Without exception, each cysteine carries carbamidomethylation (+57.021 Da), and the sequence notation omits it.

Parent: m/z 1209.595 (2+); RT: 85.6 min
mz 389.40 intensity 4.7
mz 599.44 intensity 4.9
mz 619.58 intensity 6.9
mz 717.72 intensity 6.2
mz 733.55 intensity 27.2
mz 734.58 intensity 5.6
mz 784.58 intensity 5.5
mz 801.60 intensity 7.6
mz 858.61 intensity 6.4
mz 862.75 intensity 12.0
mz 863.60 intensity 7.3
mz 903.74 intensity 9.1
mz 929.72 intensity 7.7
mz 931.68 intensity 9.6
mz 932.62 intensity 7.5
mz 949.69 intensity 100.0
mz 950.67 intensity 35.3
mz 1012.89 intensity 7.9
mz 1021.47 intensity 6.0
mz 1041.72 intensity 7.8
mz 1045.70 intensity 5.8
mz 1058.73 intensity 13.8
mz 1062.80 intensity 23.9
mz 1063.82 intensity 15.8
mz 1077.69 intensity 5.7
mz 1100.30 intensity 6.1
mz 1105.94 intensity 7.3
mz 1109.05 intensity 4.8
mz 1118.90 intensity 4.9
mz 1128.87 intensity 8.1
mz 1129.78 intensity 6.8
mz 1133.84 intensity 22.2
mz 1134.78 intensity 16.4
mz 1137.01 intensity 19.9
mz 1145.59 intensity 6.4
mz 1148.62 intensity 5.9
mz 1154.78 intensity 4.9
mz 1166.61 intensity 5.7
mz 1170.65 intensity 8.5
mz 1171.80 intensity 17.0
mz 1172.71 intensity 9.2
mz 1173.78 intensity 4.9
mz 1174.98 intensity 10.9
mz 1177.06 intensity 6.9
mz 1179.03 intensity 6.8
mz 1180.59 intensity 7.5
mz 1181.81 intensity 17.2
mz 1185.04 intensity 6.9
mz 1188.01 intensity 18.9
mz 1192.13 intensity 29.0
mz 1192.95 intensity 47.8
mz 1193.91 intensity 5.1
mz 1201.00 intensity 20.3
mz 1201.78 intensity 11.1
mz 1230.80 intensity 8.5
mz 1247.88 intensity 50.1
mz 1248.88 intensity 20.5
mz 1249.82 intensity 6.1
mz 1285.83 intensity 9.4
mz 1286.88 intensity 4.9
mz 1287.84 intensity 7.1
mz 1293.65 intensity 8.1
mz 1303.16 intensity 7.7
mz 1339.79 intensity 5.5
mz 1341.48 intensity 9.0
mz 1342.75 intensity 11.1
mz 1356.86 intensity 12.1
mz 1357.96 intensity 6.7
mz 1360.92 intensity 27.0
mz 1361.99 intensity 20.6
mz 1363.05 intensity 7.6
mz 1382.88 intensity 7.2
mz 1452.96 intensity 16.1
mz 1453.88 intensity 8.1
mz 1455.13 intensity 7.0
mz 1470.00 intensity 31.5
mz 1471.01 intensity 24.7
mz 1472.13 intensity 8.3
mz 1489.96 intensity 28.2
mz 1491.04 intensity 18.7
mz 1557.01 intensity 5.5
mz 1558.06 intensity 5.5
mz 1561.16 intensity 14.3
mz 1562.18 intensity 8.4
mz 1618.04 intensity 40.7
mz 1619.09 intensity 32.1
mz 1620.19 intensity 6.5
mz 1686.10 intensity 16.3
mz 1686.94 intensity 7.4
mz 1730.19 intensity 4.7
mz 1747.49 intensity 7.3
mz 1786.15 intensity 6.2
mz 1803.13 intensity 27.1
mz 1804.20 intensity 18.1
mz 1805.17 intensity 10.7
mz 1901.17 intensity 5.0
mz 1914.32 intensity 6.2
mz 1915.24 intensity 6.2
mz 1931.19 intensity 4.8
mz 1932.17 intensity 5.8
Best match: K[Methyl]GCQQGQGAEINAISENTETLR - moderate, 80%
Precursor neutral mass: 2417.175 Da
Ion assignments:
* 389.40 = y(3)
* 599.44 = b(5)-NH3
* 619.58 = y(5)
* 733.55 = y(6)
* 734.58 = y(6) iso1
* 784.58 = b(7)-NH3
* 801.60 = b(7)
* 858.61 = b(8)
* 862.75 = y(7)
* 863.60 = y(7) iso1
* 929.72 = b(9)
* 931.68 = y(8)-H2O
* 949.69 = y(8)
* 950.67 = y(8) iso1
* 1041.72 = b(10)-NH3
* 1045.70 = y(9)-NH3
* 1058.73 = b(10)
* 1062.80 = y(9)
* 1063.82 = y(9) iso1
* 1133.84 = y(10)
* 1134.78 = y(10) iso1
* 1154.78 = b(11)-NH3
* 1171.80 = b(11)
* 1172.71 = b(11) iso1
* 1201.00 = precursor-H2O^2+
* 1230.80 = y(11)-NH3
* 1247.88 = y(11)
* 1248.88 = y(11) iso1
* 1285.83 = b(12)
* 1286.88 = b(12) iso1
* 1339.79 = b(13)-NH3
* 1356.86 = b(13)
* 1357.96 = b(13) iso1
* 1360.92 = y(12)
* 1361.99 = y(12) iso1
* 1452.96 = b(14)-NH3
* 1453.88 = b(14)-NH3 iso1
* 1470.00 = b(14)
* 1471.01 = b(14) iso1
* 1489.96 = y(13)
* 1491.04 = y(13) iso1
* 1557.01 = b(15)
* 1558.06 = b(15) iso1
* 1561.16 = y(14)
* 1562.18 = y(14) iso1
* 1618.04 = y(15)
* 1619.09 = y(15) iso1
* 1686.10 = b(16)
* 1686.94 = b(16) iso1
* 1786.15 = y(17)-NH3
* 1803.13 = y(17)
* 1804.20 = y(17) iso1
* 1901.17 = b(18)
* 1931.19 = y(18)
* 1932.17 = y(18) iso1

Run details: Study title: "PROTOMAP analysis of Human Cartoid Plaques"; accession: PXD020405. The sample analysed here came from Homo sapiens. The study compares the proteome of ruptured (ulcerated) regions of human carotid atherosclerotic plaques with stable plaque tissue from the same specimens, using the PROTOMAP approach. Sample details: material: carotid atherosclerotic plaque tissue; clinical group: carotid atherosclerosis; method: SDS-PAGE in-gel tryptic digest, label-free LC-MS/MS; fraction: gel band 2. The proteins were cleaved with trypsin. MS2 fragmentation method: CID. Expect fragment mass errors of up to 0.5 m/z.